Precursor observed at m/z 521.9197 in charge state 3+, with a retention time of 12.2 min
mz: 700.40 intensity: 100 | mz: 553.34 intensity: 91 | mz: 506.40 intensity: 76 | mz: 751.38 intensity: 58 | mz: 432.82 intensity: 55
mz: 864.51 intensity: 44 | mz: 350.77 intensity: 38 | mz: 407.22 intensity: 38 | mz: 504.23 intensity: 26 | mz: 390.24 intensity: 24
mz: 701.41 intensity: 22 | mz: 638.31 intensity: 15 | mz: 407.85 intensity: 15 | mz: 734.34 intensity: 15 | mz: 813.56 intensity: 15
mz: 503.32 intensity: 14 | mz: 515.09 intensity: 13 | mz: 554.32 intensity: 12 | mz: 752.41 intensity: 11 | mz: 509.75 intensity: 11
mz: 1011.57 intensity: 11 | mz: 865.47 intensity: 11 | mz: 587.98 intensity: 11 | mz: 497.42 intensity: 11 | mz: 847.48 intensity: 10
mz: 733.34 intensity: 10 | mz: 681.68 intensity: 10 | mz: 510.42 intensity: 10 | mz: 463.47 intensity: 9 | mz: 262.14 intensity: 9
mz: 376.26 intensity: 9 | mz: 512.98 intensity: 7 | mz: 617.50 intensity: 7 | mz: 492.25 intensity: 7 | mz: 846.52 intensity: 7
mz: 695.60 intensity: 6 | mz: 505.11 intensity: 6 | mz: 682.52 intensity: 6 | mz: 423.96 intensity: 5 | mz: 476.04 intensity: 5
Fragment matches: y(2) at 262.14, y(5)++ at 350.77, b(7)++ at 376.26, y(3) at 390.24, y(6)++ at 407.22, b(8)-H2O++ at 423.96, b(8)++ at 432.82, b(9)-H2O++ at 497.42, b(9)++ at 506.40, y(4) at 553.34, y(4) isotope at 554.32, b(10)++ at 587.98, y(10)++ at 617.50, b(6) at 638.31, b(12)++ at 695.60, y(5) at 700.40, y(5) isotope at 701.41, b(7)-H2O at 733.34, b(7)-NH3 at 734.34, b(7) at 751.38, b(7) isotope at 752.41, y(6) at 813.56, b(8)-H2O at 846.52, b(8)-NH3 at 847.48, b(8) at 864.51, b(8) isotope at 865.47, b(9) at 1011.57
Putative IDs:
1. NSESGYILFYQSR (confidence 99%)
PTMs: none | Elemental formula: C70H102N18O23 | Calculated monoisotopic mass: 1562.7365 Da | Mass error: +0.5 ppm | Matched intensity: 84% | Bond coverage: 8 of 12

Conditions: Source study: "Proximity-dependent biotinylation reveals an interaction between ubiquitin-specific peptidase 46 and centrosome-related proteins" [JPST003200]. Sample organism: Mus musculus. The sample: strain: Neuro2a; material: cells; treatment: biotin; extract: streptavidin pull-down, SDS-PAGE gel slice, in-gel trypsin digest; method: nanoLC C18, LTQ-Orbitrap Velos Pro, data-dependent CID. Protease: trypsin. Fragment masses are of low resolution, good to about 0.5 m/z.